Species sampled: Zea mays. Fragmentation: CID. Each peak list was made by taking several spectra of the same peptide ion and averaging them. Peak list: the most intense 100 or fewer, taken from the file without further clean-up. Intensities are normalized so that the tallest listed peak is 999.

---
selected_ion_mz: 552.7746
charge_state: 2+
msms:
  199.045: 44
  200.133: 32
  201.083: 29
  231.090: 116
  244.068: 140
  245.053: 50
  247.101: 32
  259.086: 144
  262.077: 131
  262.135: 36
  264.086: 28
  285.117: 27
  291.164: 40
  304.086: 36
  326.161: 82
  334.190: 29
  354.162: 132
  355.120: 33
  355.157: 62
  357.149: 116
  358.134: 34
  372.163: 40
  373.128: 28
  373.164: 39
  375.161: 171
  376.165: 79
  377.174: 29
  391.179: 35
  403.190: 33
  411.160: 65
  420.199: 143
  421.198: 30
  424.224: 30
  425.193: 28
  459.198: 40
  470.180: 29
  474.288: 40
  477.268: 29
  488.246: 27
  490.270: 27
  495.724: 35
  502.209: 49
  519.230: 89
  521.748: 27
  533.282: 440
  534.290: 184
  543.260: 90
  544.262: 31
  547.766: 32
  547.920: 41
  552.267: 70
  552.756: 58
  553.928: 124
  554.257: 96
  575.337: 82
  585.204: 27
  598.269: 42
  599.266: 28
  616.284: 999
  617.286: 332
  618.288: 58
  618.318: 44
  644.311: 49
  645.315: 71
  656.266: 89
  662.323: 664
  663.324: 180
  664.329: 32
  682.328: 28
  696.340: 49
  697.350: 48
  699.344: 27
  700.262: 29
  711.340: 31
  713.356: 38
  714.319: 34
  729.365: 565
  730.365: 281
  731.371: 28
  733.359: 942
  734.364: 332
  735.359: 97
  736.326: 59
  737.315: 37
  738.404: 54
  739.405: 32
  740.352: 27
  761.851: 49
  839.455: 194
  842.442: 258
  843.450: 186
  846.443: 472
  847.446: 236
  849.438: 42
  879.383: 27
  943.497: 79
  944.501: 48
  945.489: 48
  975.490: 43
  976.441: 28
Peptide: EEIAEIESGK
Est. probability: 99%
PTMs: none
Share of listed intensity explained: 41%
Cleavages seen: 7 of 9
Fragment annotation:
mz,ion
733.359,y7
662.323,y6
846.443,y8
533.282,y5
734.364,y7 13C
847.446,y8 13C
534.290,y5 13C
663.324,y6 13C
259.086,b2
420.199,y4
354.162,b3-H2O
231.090,a2
735.359,y7 13C2
552.756,p^2
644.311,y6-H2O
975.490,y9
459.198,internal-EIES
291.164,y3
372.163,b3
664.329,y6 13C2
421.198,y4 13C
425.193,b4-H2O
488.246,y9^2